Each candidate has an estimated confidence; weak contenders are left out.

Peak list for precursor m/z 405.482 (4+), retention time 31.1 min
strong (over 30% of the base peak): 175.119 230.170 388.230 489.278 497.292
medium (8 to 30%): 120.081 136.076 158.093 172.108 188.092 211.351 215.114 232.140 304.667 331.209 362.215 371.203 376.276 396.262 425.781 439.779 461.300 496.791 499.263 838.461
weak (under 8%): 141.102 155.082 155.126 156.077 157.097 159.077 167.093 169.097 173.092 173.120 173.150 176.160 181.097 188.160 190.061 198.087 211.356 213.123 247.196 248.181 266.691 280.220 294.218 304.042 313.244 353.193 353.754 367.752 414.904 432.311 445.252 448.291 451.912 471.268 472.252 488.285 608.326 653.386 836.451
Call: (tmt)-K(tmt)FGSDHTGVGR
Match confidence: 99%
Not ruled out: none found
Elemental formula: C65[13C]8H117N19[15N]2O20
Monoisotopic mass: 1617.8993 Da
Backbone bonds with an ion: 10 of 10
Protein's organism: Mus musculus
Precursor neutral mass: 1617.899 Da
Annotated peaks:
immonium F: 120.081
internal-GV: 157.097
y1-17: 158.093
internal-TG: 159.077
y1: 175.119
y2-17: 215.114
intact tag: 230.170
y2: 232.140
b1(2+): 294.218
y6-18(2+): 304.667
y3: 331.209
b2(2+): 367.752
y4-17: 371.203
y4: 388.230
b3(2+): 396.262
b4(2+): 439.779
y5-18: 471.268
y5-17: 472.252
b5-18(2+): 488.285
y5: 489.278
b5(2+): 497.292
y6-18: 608.326

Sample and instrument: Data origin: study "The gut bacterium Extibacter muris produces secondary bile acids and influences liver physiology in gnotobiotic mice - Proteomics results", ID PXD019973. Origin (species): Mus musculus. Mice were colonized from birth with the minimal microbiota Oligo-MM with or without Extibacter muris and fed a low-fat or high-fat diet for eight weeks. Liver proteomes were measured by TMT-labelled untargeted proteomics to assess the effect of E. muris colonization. Sample conditions: material: liver. The digesting enzyme was trypsin. Note that the instrument was Q Exactive HF.